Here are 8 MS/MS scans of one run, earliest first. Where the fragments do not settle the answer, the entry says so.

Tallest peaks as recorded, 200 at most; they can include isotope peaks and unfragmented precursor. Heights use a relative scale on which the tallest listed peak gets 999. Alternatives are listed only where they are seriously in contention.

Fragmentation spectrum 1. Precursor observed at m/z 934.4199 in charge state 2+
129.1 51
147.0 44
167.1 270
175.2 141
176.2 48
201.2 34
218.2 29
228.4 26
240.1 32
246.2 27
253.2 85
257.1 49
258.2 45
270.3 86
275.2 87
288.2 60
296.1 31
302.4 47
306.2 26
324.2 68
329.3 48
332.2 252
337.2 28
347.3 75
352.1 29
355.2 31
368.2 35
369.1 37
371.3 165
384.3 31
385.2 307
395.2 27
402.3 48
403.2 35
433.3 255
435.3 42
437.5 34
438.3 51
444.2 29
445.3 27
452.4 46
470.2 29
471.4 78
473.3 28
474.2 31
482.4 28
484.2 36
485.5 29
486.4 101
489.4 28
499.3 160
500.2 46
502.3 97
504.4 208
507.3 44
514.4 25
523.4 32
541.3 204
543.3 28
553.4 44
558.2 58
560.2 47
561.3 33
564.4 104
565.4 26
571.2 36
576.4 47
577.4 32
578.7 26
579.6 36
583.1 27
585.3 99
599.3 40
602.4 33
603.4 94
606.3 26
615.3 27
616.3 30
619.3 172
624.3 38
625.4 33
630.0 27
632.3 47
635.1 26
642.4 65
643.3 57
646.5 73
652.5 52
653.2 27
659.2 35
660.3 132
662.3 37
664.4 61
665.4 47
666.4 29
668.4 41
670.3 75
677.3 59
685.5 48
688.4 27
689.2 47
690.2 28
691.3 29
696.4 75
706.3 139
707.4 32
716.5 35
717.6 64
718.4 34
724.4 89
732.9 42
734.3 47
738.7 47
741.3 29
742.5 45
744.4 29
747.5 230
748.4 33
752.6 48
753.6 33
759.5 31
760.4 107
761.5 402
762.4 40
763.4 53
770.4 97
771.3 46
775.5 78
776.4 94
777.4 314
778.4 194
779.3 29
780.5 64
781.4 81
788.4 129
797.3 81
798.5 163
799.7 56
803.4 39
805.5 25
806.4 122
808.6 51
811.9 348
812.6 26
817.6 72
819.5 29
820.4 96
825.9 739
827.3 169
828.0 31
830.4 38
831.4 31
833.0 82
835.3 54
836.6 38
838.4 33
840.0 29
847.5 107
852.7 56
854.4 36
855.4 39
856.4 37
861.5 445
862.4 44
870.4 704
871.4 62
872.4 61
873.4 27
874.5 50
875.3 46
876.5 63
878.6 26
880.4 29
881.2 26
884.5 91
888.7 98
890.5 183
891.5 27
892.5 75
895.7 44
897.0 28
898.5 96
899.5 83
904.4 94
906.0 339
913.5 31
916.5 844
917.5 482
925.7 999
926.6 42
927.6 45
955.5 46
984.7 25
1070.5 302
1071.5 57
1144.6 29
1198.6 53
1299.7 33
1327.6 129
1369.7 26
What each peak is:
mz,ion
218.2,y2+ +AK
347.3,y3+ +E
541.3,y4+ +H(+57.02)
670.3,y5+ +E
798.5,y6+ +Q
1144.6,y9+ +C(+57.02)AD
1369.7,y11+ +PQ
270.3,b2+ +LR
385.2,b3+ +D
499.3,b4+ +N
724.4,b6+ +PQ
884.5,b7+ +C(+57.02)
955.5,b8+ +A
1070.5,b9+ +D
1198.6,b10+ +Q
1327.6,b11+ +E
761.5,b12++ +H(+57.02)
825.9,b13++ +E
861.5,b14++ +A
129.1,y1-H2O+
201.2,y2-NH3+
329.3,y3-H2O+
781.4,y6-NH3+
253.2,b2-NH3+
482.4,b4-NH3+
706.3,b6-H2O+
696.4,a6+
925.7,parent-H2O++
500.2,b4+ 13C
799.7,y6+ 13C
1071.5,b9+ 13C
Interpretation: LRDNPQC(+57.02)ADQEH(+57.02)EAK (0.75)

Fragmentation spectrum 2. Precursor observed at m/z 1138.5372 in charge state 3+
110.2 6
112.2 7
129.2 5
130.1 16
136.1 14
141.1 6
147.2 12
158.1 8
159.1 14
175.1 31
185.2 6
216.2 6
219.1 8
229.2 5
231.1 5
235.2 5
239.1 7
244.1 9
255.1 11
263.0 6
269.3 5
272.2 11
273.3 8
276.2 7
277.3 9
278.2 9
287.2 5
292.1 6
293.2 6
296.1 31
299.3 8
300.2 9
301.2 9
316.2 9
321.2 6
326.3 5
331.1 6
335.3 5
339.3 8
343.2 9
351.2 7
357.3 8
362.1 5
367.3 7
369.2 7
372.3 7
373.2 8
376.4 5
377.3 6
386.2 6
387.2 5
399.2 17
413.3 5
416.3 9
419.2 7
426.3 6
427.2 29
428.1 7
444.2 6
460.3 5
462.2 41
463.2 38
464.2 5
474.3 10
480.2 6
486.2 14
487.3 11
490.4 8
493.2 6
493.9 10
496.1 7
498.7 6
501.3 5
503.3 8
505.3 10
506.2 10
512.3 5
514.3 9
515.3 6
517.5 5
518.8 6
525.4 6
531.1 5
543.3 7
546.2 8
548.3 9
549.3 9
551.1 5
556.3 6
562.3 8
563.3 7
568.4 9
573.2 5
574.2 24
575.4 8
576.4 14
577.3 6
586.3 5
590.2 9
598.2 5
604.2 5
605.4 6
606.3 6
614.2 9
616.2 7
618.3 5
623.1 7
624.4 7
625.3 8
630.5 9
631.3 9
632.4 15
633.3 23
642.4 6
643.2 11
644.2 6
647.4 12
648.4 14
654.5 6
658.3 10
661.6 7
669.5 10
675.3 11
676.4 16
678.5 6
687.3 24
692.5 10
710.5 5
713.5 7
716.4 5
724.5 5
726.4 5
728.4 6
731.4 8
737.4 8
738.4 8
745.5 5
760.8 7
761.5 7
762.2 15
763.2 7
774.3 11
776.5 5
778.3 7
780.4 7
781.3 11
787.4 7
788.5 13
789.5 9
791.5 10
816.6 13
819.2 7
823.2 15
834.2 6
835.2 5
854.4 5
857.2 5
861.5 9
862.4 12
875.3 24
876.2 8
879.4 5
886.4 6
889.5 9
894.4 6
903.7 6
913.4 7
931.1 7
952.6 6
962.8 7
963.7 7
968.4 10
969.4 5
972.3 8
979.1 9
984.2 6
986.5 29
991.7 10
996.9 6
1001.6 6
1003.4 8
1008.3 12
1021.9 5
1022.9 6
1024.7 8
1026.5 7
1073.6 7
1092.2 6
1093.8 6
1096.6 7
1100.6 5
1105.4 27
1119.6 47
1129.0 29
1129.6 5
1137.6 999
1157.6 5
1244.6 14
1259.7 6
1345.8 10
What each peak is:
mz,ion
175.1,y1+ +R
419.2,y3+ +IM
726.4,y6+ +GHI
889.5,y7+ +Y
1100.6,y9+ +NP
1157.6,y10+ +G
1244.6,y11+ +S
875.3,y15++
1092.2,y19++
159.1,b2+ +AS
296.1,b3+ +H
427.2,b4+ +M
574.2,b5+ +F
687.3,b6+ +L
774.3,b7+ +S
399.2,a4+
136.1,immonium Y
428.1,b4+ 13C
575.4,b5+ 13C
Interpretation: ASHMFLSPDKDGQM(+15.99)TIYQTSGNPYGHIIMR selected as M+2 (0.98)

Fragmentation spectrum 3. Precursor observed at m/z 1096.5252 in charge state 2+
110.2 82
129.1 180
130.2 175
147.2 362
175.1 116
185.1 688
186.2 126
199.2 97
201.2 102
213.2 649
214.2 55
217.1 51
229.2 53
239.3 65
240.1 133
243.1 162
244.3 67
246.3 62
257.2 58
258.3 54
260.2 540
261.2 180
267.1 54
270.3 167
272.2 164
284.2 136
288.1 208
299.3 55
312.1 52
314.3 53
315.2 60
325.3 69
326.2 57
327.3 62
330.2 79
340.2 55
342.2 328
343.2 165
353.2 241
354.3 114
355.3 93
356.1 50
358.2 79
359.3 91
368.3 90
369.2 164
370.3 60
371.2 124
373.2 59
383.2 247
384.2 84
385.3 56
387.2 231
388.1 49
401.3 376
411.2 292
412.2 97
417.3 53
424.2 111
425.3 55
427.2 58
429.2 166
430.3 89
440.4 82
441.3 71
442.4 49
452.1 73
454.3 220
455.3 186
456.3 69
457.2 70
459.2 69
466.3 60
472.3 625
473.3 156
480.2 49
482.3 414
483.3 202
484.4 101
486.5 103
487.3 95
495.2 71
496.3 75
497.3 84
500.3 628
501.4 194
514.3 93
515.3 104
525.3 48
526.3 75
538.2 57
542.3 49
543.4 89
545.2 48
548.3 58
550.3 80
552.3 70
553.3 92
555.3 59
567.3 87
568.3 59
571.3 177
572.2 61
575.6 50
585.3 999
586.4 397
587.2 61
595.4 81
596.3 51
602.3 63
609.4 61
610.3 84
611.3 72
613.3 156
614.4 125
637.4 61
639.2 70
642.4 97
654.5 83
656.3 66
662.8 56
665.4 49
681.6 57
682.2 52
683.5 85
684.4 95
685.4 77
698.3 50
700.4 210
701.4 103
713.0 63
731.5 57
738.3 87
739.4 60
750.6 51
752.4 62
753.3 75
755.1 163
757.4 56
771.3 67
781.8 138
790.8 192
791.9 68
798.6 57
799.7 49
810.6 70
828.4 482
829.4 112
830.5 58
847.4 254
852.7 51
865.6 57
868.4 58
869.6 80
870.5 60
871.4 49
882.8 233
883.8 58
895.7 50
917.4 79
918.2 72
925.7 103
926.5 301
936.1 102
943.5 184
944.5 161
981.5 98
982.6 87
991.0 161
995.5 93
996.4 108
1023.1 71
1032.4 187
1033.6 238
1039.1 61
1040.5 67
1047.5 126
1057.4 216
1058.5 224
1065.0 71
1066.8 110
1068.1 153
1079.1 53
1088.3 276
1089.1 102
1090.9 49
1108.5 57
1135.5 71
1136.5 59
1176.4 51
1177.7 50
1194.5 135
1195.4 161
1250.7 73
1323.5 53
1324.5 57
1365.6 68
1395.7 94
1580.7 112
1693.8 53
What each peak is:
mz,ion
147.2,y1+ +K
260.2,y2+ +L
472.3,y4+ +D(-18.01)D
585.3,y5+ +I
700.4,y6+ +D
771.3,y7+ +A
828.4,y8+ +G
943.5,y9+ +D
1057.4,y10+ +N
1194.5,y11+ +H
213.2,b2+ +VL
342.2,b3+ +E
429.2,b4+ +S
500.3,b5+ +A
613.3,b6+ +I
684.4,b7+ +A
869.6,b9+ +NA
1135.5,b11+ +EH
129.1,y1-H2O+
358.2,y3-NH3+
567.3,y5-H2O+
1040.5,y10-NH3+
411.2,b4-H2O+
482.3,b5-H2O+
595.4,b6-H2O+
981.5,b10-NH3+
185.1,a2+
401.3,a4+
656.3,a7+
110.2,immonium H
412.2,b4-H2O+ 13C
473.3,y4+ 13C
501.4,b5+ 13C
586.4,y5+ 13C
701.4,y6+ 13C
829.4,y8+ 13C
1136.5,b11+ 13C
Interpretation: VLESAIANAEHNDGADID(-18.01)DLK (0.45) / VLESAIANAEHNDGADIDD(-18.01)LK (0.45)
Too few site-determining ions to place the modification firmly.

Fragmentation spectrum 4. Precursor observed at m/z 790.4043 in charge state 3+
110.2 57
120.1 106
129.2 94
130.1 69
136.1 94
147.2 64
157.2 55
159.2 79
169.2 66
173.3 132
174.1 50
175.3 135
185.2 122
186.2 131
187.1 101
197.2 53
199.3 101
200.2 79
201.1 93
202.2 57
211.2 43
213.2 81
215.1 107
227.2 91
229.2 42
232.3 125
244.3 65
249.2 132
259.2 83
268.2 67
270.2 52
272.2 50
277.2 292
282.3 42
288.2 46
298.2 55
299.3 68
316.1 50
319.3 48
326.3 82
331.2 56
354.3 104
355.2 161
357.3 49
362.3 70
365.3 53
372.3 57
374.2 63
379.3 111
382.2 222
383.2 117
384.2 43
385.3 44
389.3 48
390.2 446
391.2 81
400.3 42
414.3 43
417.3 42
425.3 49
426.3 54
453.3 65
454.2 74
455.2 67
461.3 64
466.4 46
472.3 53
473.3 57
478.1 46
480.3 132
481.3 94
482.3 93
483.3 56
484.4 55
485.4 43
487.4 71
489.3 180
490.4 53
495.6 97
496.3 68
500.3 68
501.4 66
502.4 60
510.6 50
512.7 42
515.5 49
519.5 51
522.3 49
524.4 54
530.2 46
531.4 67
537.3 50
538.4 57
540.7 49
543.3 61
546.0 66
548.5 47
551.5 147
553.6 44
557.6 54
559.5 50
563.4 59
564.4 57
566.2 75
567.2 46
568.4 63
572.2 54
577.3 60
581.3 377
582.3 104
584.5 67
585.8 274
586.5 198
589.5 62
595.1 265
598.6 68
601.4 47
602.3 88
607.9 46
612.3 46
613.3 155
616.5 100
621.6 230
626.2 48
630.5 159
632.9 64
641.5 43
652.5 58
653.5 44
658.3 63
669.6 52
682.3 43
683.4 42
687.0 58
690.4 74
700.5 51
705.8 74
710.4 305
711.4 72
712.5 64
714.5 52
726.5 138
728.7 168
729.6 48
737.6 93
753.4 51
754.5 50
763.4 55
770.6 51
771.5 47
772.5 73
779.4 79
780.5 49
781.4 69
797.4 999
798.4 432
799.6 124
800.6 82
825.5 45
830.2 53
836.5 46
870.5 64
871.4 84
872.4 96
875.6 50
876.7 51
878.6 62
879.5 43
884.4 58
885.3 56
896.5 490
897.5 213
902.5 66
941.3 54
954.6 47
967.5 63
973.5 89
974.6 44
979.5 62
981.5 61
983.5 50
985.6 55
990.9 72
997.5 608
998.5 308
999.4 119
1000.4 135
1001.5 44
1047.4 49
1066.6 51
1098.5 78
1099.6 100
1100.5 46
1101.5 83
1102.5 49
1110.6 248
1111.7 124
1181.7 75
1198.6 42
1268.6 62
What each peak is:
mz,ion
175.3,y1+ +R
232.3,y2+ +G
379.3,y3+ +F
480.3,y4+ +T
581.3,y5+ +T
710.4,y6+ +E
797.4,y7+ +S
896.5,y8+ +V
997.5,y9+ +T
1110.6,y10+ +L
1181.7,y11+ +A
1268.6,y12+ +S
277.2,b2+ +M(+15.99)E
390.2,b3+ +L
489.3,b4+ +V
602.3,b5+ +L
902.5,b7+ +K(+57.02)D
973.5,b8+ +A
1101.5,b9+ +Q
551.5,b9++
595.1,b10++ +S
630.5,b11++ +A
737.6,b13++ +LT
215.1,y2-NH3+
259.2,b2-H2O+
249.2,a2+
120.1,immonium F
391.2,b3+ 13C
490.4,b4+ 13C
582.3,y5+ 13C
711.4,y6+ 13C
798.4,y7+ 13C
897.5,y8+ 13C
974.6,b8+ 13C
998.5,y9+ 13C
1102.5,b9+ 13C
Interpretation: M(+15.99)ELVLK(+57.02)DAQSALTVSETTFGR (0.70)

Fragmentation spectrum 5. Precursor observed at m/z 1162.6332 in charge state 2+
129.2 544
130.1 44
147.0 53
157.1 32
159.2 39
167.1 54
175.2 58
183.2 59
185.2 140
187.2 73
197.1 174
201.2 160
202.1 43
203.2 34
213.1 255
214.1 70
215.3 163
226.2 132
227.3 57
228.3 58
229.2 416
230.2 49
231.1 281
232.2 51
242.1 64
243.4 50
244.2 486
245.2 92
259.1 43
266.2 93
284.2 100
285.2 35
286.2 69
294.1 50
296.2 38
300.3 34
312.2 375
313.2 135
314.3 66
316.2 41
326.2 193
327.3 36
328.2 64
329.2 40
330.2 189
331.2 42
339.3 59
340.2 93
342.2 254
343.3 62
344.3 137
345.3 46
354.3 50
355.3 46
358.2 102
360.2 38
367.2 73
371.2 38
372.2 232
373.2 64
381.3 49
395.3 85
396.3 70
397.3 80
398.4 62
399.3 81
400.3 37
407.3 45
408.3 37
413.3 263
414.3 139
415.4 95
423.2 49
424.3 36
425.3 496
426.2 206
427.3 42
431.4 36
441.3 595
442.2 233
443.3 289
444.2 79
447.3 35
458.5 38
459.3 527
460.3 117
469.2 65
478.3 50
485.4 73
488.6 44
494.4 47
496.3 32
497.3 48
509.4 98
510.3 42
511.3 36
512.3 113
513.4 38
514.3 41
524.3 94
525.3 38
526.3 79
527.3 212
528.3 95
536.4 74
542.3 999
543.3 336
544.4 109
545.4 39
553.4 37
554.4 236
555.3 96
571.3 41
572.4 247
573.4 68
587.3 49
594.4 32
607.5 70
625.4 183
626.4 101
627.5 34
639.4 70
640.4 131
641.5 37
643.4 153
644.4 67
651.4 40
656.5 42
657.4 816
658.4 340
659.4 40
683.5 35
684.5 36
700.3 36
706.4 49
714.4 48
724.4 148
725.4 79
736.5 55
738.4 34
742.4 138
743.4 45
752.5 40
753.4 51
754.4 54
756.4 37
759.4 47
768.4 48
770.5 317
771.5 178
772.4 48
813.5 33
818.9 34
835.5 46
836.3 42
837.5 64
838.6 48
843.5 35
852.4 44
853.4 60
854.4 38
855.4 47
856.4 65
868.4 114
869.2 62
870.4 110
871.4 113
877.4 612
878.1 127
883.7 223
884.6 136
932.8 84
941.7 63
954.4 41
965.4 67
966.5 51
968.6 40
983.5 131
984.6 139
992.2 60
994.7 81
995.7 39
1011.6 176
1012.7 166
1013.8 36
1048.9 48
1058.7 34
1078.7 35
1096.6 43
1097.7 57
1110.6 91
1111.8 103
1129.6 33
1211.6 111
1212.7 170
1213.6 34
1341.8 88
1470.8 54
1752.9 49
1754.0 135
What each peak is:
mz,ion
147.0,y1+ +K
244.2,y2+ +P
372.2,y3+ +K
485.4,y4+ +L
542.3,y5+ +G
657.4,y6+ +N(+0.98)
770.5,y7+ +I
883.7,y8+ +I
1011.6,y9+ +Q
1110.6,y10+ +V
1211.6,y11+ +T
1752.9,y16+
877.4,y16++
229.2,b2+ +ID
342.2,b3+ +I
443.3,b4+ +T
572.4,b5+ +E
756.4,b7+ +PS
855.4,b8+ +V
984.6,b9+ +E
129.2,y1-H2O+
226.2,y2-H2O+
354.3,y3-H2O+
524.3,y5-H2O+
639.4,y6-H2O+
640.4,y6-NH3+
752.5,y7-H2O+
994.7,y9-NH3+
425.3,b4-H2O+
554.4,b5-H2O+
651.4,b6-H2O+
738.4,b7-H2O+
837.5,b8-H2O+
201.2,a2+
373.2,y3+ 13C
444.2,b4+ 13C
543.3,y5+ 13C
555.3,b5-H2O+ 13C
573.4,b5+ 13C
658.4,y6+ 13C
771.5,y7+ 13C
884.6,y8+ 13C
995.7,y9-NH3+ 13C
Interpretation: IDITEPSVEETVQIIN(+0.98)GLKPK (0.98)

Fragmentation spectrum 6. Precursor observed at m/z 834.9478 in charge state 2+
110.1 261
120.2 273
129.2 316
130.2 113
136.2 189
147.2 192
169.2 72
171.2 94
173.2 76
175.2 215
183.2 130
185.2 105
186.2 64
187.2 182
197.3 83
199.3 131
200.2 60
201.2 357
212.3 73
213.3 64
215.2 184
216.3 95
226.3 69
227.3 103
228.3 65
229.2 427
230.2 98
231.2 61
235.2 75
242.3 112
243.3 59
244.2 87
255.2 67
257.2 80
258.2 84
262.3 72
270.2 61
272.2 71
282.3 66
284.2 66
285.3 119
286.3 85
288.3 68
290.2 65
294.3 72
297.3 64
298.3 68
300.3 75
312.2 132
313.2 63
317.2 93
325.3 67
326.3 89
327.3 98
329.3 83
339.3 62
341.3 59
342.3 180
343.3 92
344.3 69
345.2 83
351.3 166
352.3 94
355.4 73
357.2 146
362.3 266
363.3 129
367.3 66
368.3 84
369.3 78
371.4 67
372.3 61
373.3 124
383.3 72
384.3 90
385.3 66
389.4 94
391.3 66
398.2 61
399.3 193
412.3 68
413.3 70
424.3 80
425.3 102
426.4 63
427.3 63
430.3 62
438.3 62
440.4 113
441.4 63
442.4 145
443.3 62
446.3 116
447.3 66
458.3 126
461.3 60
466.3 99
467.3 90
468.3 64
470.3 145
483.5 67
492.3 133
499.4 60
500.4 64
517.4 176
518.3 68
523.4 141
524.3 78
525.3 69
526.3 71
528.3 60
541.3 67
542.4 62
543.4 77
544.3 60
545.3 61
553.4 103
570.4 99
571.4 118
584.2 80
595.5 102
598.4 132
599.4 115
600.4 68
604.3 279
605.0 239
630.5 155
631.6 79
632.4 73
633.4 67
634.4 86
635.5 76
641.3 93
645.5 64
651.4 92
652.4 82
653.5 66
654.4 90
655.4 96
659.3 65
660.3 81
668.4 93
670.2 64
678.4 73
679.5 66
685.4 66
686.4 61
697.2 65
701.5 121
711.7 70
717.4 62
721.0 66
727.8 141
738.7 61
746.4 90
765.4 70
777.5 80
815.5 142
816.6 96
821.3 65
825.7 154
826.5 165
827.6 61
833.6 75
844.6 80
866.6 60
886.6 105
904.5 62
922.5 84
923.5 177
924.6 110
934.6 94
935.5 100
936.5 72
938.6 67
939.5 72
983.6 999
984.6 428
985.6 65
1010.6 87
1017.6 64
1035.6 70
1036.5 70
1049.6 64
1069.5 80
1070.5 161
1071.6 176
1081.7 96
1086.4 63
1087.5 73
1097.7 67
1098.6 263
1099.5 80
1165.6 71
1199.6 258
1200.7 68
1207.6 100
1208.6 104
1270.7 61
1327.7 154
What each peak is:
mz,ion
175.2,y1+ +R
288.3,y2+ +L
389.4,y3+ +T
446.3,y4+ +G
517.4,y5+ +A
630.5,y6+ +L
701.5,y7+ +A
815.5,y8+ +N
886.6,y9+ +A
983.6,y10+ +P
1098.6,y11+ +N(+0.98)
1199.6,y12+ +T
1270.7,y13+ +A
1327.7,y14+ +G
777.5,y16++ +LL
229.2,b2+ +DL
342.3,b3+ +L
399.3,b4+ +G
470.3,b5+ +A
571.4,b6+ +T
686.4,b7+ +N(+0.98)
499.4,y5-H2O+
553.4,b6-H2O+
668.4,b7-H2O+
765.4,b8-H2O+
201.2,a2+
442.4,a5+
543.4,a6+
518.3,y5+ 13C
631.6,y6+ 13C
816.6,y8+ 13C
984.6,y10+ 13C
1099.5,y11+ 13C
1200.7,y12+ 13C
Interpretation: DLLGATN(+0.98)PANALAGTLR (0.95)

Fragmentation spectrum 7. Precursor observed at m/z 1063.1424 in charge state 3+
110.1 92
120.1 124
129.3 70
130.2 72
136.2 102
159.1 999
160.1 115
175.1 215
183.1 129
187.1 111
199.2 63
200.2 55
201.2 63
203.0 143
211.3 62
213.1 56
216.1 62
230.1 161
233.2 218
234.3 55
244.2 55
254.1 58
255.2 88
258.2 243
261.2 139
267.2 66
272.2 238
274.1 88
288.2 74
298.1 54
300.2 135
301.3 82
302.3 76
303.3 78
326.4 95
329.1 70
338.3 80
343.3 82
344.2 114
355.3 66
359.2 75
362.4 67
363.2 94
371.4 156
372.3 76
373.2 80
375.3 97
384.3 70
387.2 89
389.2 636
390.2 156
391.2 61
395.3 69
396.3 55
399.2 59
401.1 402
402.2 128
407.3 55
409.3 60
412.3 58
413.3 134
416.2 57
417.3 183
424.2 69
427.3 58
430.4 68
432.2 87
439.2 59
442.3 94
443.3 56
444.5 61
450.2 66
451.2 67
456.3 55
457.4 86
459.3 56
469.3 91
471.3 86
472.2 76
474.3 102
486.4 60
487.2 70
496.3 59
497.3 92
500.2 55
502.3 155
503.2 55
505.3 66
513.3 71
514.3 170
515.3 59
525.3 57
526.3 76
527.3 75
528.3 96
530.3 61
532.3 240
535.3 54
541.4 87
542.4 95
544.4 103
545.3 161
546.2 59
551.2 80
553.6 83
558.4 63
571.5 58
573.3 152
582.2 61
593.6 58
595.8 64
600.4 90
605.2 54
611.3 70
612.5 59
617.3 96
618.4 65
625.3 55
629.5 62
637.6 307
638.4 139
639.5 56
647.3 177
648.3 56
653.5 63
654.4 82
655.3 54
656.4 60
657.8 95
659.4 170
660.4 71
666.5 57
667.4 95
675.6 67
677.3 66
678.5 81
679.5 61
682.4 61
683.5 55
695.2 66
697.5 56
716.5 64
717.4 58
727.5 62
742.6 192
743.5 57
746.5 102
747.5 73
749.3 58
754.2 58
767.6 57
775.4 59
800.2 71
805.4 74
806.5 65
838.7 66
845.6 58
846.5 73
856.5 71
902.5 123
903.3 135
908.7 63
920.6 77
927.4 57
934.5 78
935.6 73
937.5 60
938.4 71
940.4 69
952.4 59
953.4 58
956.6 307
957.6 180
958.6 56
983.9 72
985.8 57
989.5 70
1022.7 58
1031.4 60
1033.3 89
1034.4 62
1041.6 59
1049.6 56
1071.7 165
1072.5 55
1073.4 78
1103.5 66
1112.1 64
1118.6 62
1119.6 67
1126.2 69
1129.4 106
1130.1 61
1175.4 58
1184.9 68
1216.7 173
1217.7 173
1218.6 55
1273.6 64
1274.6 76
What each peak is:
mz,ion
175.1,y1+ +R
417.3,y3+ +LE
532.3,y4+ +D
647.3,y5+ +D
746.5,y6+ +V
956.6,y8+ +PL
1119.6,y9+ +Y
1216.7,y10+ +P
659.4,y11++ +T
1071.7,y19++
203.0,b2+ +MA
389.2,b3+ +W
502.3,b4+ +L
573.3,b5+ +A
1103.5,b10+
514.3,y4-H2O+
656.4,b6-H2O+
474.3,a4+
545.3,a5+
110.1,immonium H
136.2,immonium Y
159.1,immonium W
390.2,b3+ 13C
503.2,b4+ 13C
515.3,y4-H2O+ 13C
648.3,y5+ 13C
957.6,y8+ 13C
Interpretation: MAWLATQEN(+0.98)GDAADHEETPYPLVDDLER (0.80)

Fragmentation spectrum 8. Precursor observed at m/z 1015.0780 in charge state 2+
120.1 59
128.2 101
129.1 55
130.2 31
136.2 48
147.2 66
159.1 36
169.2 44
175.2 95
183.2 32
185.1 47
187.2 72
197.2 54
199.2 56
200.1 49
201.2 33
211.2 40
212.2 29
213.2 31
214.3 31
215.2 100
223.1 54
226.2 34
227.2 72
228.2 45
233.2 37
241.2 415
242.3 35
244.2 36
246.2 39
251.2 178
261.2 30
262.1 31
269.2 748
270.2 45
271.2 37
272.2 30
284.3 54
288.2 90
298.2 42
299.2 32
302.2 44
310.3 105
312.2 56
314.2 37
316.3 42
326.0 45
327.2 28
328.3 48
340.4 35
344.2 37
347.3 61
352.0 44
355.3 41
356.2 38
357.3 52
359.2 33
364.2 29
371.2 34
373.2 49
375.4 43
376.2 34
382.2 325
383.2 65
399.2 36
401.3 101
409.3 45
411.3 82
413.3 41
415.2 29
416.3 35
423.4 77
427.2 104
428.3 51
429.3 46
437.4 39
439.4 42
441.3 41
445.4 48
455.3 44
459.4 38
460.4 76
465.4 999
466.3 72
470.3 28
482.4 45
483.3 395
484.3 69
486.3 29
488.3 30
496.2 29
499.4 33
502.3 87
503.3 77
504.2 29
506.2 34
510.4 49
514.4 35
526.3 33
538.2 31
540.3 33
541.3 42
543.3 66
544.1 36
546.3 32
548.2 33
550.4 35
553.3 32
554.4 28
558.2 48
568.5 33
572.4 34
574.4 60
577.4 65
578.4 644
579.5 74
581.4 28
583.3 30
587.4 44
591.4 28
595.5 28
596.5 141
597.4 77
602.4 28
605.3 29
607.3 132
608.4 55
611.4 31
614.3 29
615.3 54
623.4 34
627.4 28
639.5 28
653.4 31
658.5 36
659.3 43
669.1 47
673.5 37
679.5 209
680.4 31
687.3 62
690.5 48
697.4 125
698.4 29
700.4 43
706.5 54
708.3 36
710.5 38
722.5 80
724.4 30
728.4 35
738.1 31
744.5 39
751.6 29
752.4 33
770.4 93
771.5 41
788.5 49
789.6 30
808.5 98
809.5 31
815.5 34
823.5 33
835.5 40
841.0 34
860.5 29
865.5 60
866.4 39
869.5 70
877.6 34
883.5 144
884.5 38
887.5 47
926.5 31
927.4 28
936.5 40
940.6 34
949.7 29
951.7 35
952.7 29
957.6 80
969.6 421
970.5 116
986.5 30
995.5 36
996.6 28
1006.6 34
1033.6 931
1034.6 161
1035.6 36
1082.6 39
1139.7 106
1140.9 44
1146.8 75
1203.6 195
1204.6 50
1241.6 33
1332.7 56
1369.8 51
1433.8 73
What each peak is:
mz,ion
147.2,y1+ +K
246.2,y2+ +V
347.3,y3+ +T
460.4,y4+ +L
607.3,y5+ +M(+15.99)
835.5,y7+ +LD
936.5,y8+ +T
1033.6,y9+ +P
1203.6,y11+ +GI
1332.7,y12+ +E
1433.8,y13+ +T
269.2,b2+ +(+42.01)-LI
382.2,b3+ +I
483.3,b4+ +T
596.5,b5+ +I
697.4,b6+ +T
883.5,b8+ +EG
251.2,b2-H2O+
465.4,b4-H2O+
578.4,b5-H2O+
679.5,b6-H2O+
808.5,b7-H2O+
865.5,b8-H2O+
241.2,a2+
455.3,a4+
383.2,b3+ 13C
466.3,b4-H2O+ 13C
484.3,b4+ 13C
579.5,b5-H2O+ 13C
608.4,y5+ 13C
680.4,b6-H2O+ 13C
698.4,b6+ 13C
809.5,b7-H2O+ 13C
866.4,b8-H2O+ 13C
884.5,b8+ 13C
1034.6,y9+ 13C
1204.6,y11+ 13C
Interpretation: (+42.01)-LIITITEGIPTLDM(+15.99)LTVK (0.90)

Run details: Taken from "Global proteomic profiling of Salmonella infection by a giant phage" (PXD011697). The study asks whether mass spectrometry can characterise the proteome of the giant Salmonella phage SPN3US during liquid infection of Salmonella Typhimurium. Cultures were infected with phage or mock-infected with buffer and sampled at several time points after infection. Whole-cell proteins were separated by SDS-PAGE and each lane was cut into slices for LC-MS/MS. Sample conditions: organism: Salmonella enterica serovar Typhimurium; material: cells; medium: M9CA medium with glucose. Peptides were generated by digestion with trypsin. Instrument for these spectra: Orbitrap Fusion Lumos. Fragment tolerance: 0.5 m/z.